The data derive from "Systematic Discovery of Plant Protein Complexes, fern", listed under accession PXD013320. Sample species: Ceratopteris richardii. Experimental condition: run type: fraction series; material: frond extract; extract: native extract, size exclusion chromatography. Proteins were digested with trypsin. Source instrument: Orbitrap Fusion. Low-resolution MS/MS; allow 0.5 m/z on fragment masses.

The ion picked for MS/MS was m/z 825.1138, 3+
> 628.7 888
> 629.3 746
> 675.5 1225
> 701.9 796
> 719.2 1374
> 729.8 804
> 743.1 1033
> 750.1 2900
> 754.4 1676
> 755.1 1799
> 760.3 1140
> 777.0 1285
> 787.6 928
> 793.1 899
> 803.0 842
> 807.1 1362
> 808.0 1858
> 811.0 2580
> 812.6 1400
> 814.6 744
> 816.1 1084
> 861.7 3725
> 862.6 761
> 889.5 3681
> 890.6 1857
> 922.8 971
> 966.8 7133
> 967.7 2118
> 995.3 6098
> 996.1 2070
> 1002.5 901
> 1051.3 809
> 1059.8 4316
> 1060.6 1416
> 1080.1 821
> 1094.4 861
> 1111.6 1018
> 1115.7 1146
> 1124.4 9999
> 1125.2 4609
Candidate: IIEEGPITIASPETVHLLEQGAR
How sure: 0.90
Modifications: none
Calculated monoisotopic mass: 2472.3224 Da
Mass error: -1.1 ppm
Explained intensity: 48%
Bond coverage: 10 of 22
Taxon: Ceratopteris richardii
Fragment ions:
- y12²⁺, 675.5
- y13²⁺, 719.2
- y14²⁺, 754.4
- y22³⁺, 787.6
- y15²⁺, 811.0
- y16²⁺, 861.7
- y18²⁺, 966.8
- y19²⁺, 995.3
- y20²⁺, 1059.8
- y21²⁺, 1124.4